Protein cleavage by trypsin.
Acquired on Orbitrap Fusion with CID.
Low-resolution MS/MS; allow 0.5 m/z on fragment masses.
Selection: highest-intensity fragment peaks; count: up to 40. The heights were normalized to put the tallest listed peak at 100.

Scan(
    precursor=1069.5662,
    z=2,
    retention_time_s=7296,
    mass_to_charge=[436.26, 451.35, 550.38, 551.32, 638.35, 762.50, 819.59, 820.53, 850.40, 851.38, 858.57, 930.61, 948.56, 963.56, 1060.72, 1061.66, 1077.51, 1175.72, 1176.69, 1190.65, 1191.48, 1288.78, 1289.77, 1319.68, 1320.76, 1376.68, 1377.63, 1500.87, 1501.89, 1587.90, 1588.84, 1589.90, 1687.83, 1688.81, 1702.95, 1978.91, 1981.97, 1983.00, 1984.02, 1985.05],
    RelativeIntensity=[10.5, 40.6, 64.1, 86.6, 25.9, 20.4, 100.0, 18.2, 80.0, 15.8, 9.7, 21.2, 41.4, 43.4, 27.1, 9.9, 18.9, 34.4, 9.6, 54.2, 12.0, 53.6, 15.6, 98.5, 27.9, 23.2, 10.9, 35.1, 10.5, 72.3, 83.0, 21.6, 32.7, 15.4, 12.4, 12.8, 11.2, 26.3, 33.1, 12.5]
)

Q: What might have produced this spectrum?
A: (+304.21)-MDSPDINIEGPDVK(+304.21)
Confidence in the match: very high
Not ruled out: none found

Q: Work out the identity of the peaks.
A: 436.26 b1; 451.35 y1; 550.38 y2; 551.32 b2; 638.35 b3; 762.50 y4; 819.59 y5; 820.53 y5 M+1; 850.40 b5; 851.38 b5 M+1; 930.61 y6-H2O; 948.56 y6; 963.56 b6; 1060.72 prec-H2O++; 1061.66 y7; 1077.51 b7; 1175.72 y8; 1176.69 y8 M+1; 1190.65 b8; 1191.48 b8 M+1; 1288.78 y9; 1289.77 y9 M+1; 1319.68 b9; 1320.76 b9 M+1; 1376.68 b10; 1377.63 b10 M+1; 1500.87 y11; 1501.89 y11 M+1; 1587.90 y12; 1588.84 b12; 1589.90 b12 M+1; 1687.83 b13; 1688.81 b13 M+1; 1702.95 y13

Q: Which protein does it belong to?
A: Neuroblast differentiation-associated protein AHNAK (AHNAK, Q09666), residues 4958 to 4971.

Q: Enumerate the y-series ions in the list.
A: y1, y2, y4, y5, y6, y7, y8, y9, y11, y12 and y13.

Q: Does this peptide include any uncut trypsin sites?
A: Zero missed sites.